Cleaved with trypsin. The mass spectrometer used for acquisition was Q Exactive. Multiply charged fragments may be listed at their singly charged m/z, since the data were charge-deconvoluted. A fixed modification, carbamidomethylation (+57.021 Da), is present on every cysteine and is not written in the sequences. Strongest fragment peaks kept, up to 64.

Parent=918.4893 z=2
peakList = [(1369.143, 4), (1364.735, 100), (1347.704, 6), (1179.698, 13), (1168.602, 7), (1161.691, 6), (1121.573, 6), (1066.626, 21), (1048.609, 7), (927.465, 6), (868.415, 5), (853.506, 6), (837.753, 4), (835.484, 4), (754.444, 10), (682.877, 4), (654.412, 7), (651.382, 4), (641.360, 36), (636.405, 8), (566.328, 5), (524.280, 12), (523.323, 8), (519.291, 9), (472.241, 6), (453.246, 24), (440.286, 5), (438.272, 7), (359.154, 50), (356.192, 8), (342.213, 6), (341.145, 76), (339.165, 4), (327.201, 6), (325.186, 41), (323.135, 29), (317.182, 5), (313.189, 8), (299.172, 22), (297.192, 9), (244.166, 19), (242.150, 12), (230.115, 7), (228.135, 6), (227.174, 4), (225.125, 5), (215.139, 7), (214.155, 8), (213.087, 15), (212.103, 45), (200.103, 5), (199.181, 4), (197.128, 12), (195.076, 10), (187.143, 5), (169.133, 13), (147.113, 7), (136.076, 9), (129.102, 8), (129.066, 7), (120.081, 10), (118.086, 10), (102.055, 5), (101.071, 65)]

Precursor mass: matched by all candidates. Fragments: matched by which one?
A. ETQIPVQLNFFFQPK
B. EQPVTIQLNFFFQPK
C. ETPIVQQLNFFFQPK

(A)

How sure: 0.99
Fragment assignments:
m/z 147.113: y1+
m/z 244.166: y2+
m/z 519.291: y4+
m/z 927.465: y7+
m/z 1168.602: y9+
m/z 1364.735: y11+
m/z 682.877: y11++
m/z 359.154: b3+
m/z 472.241: b4+
m/z 129.102: y1-H2O+
m/z 1347.704: y11-NH3+
m/z 213.087: b2-H2O+
m/z 341.145: b3-H2O+
m/z 102.055: a1+
m/z 325.186: int PVQ
m/z 356.192: int QLN
m/z 438.272: int QIPV
m/z 101.071: Q immonium
m/z 120.081: F immonium